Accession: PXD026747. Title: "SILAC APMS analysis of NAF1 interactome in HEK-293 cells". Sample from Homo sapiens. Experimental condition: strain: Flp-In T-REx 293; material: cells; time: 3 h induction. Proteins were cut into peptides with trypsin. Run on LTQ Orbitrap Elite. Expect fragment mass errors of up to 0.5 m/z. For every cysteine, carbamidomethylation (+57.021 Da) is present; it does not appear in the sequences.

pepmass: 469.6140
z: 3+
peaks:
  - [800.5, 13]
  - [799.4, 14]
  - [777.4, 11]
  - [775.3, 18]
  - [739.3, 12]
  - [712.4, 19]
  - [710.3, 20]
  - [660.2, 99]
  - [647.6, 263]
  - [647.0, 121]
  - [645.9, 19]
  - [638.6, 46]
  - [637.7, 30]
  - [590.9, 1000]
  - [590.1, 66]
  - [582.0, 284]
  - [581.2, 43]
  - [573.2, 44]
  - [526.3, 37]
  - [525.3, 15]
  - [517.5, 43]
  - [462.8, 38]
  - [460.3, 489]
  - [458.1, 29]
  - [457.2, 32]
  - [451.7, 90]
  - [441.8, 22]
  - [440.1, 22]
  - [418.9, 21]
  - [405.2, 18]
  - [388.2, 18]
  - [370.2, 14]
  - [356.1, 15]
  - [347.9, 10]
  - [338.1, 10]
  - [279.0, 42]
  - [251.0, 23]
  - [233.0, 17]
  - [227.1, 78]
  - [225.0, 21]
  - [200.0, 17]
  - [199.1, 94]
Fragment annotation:
- a2, 199.1
- b2, 227.1
- y8++, 526.3
- y9-H2O++, 582.0
- y9++, 590.9
- y10++, 647.6
Matches: {"LLEQYK(+4)EESK(+4)K(+4)": "very low", "LLESFSKLTLQK": "very low"}
Neutral mass: 1405.820 Da